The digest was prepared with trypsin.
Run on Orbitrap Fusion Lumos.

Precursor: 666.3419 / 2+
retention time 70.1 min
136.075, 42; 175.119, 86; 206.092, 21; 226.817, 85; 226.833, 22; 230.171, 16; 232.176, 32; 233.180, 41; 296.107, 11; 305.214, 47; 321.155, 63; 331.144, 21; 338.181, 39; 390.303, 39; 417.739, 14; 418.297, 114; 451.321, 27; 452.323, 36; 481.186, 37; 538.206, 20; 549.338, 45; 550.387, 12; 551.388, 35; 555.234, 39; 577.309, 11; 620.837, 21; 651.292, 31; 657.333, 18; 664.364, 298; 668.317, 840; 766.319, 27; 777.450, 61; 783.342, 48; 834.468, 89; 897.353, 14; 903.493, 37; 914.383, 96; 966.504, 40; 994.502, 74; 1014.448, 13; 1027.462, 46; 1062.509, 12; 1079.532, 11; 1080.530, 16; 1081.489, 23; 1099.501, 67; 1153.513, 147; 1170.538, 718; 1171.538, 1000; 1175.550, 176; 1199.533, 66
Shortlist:
  (+304.21)-LMDLGC(+57.02)YR, 99%
Mods: a TMTpro tag on the N-terminus and carbamidomethylation on C6; Formula: C51[13C]7H95N13[15N]2O16S2; Calculated monoisotopic mass: 1330.6698 Da; Precursor error: -0.4 ppm; Bonds covered: 7 of 7; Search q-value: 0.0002; Precursor neutral mass: 1330.669 Da
Explained peaks:
136.075, 42 (immonium Y); 175.119, 86 (y1); 206.092, 21 (?); 226.817, 85 (?); 226.833, 22 (?); 230.171, 16 (?); 232.176, 32 (?); 233.180, 41 (?); 296.107, 11 (?); 305.214, 47 (tag ion); 321.155, 63 (y2-NH3); 331.144, 21 (LGC(+57.02) internal); 338.181, 39 (y2); 390.303, 39 (a1); 417.739, 14 (?); 418.297, 114 (b1); 451.321, 27 (?); 452.323, 36 (?); 481.186, 37 (y3-NH3); 538.206, 20 (y4-NH3); 549.338, 45 (b2); 550.387, 12 (?); 551.388, 35 (?); 555.234, 39 (y4); 577.309, 11 (?); 620.837, 21 (?); 651.292, 31 (y5-NH3); 657.333, 18 (parent-H2O 2+); 664.364, 298 (b3); 668.317, 840 (y5); 766.319, 27 (y6-NH3); 777.450, 61 (b4); 783.342, 48 (y6); 834.468, 89 (b5); 897.353, 14 (y7-NH3); 903.493, 37 (?); 914.383, 96 (y7); 966.504, 40 (a6); 994.502, 74 (b6); 1014.448, 13 (?); 1027.462, 46 (?); 1062.509, 12 (?); 1079.532, 11 (?); 1080.530, 16 (?); 1081.489, 23 (?); 1099.501, 67 (?); 1153.513, 147 (?); 1170.538, 718 (?); 1171.538, 1000 (?); 1175.550, 176 (?); 1199.533, 66 (?)